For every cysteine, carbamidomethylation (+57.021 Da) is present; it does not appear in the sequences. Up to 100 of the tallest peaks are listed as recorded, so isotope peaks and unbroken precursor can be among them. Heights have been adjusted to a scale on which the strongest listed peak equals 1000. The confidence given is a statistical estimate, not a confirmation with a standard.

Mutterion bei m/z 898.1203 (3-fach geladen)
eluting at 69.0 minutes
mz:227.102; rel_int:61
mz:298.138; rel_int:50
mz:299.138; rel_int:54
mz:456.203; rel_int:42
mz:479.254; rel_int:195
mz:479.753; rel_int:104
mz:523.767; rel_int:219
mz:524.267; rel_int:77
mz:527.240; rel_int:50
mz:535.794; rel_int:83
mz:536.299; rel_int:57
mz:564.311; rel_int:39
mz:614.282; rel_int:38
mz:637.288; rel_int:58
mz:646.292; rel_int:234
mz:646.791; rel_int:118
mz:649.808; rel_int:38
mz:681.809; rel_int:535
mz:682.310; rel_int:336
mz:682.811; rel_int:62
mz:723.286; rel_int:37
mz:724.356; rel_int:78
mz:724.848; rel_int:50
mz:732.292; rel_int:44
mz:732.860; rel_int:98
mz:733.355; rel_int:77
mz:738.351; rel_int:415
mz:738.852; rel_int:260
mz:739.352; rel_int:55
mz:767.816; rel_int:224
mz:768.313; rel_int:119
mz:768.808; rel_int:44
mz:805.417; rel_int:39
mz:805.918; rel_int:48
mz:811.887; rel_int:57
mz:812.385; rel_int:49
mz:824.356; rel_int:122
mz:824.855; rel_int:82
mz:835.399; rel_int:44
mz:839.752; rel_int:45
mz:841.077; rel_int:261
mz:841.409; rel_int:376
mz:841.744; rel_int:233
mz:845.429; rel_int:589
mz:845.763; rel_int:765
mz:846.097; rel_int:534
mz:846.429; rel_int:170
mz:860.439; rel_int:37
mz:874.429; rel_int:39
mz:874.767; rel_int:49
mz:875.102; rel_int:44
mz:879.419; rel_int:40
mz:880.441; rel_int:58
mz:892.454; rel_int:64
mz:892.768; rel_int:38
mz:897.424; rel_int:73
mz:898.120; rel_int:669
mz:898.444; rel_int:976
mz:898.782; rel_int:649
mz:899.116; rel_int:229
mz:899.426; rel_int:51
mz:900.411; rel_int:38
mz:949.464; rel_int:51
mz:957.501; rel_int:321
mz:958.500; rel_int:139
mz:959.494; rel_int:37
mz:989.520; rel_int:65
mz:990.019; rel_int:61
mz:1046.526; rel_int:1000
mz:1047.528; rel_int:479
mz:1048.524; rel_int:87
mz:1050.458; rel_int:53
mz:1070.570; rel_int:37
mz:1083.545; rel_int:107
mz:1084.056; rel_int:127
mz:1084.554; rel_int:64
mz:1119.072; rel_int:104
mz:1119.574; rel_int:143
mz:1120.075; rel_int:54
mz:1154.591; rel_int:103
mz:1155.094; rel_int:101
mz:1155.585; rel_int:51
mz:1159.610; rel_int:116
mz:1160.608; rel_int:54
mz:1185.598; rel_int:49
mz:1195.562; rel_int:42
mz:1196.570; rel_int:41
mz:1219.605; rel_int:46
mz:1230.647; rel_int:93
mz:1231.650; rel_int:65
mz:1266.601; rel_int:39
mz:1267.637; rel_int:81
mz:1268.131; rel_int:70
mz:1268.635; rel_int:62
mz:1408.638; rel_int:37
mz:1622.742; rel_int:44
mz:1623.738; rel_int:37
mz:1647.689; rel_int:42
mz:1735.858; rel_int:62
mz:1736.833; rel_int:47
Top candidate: ASPEAASTPRDPIDVDLPEEAERVK
ID confidence: 99%
Mods: none | Chemical formula: C114H186N32O43 | Calculated mass: 2691.3352 Da | Source protein: Protein PML (PML, P29590) | Observed mass: 2691.339 Da | Residues the ladder does not order: A1-S2, P3-E4, P9-D11, P12-D14, E19-K25
Marked peaks: 298.138: int. PEA | 456.203: b5 | 479.254: y8++ | 479.753: y8++ 13C | 527.240: b6 | 535.794: y9++ | 536.299: y9++ 13C | 614.282: b7 | 805.417: y14++ | 805.918: y14++ 13C | 811.887: b16++ | 812.385: b16++ 13C | 845.429: y23+++ | 845.763: y23+++ 13C | 846.097: y23+++ 13C2 | 846.429: y23+++ 13C3 | 860.439: y7 | 892.454: prec-NH3+++ | 898.120: prec+++ | 957.501: y8 | 958.500: y8 13C | 989.520: y17++ | 990.019: y17++ 13C | 1070.570: y9 | 1083.545: y19++ | 1084.056: y19++ 13C | 1084.554: y19++ 13C2 | 1119.072: y20++ | 1119.574: y20++ 13C | 1120.075: y20++ 13C2 | 1154.591: y21++ | 1155.094: y21++ 13C | 1185.598: y10 | 1267.637: y23++ | 1268.131: y23++ 13C | 1268.635: y23++ 13C2 | 1408.638: b14 | 1622.742: b16 | 1623.738: b16 13C | 1735.858: b17

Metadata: In terms of species, the sample is from Homo sapiens. Experimental condition: strain: U2OS; treatment: untreated; time: 0 h; extract: His10-SUMO-2 conjugate purification (denaturing). Digestion protease: trypsin. The peptide ions were fragmented by HCD.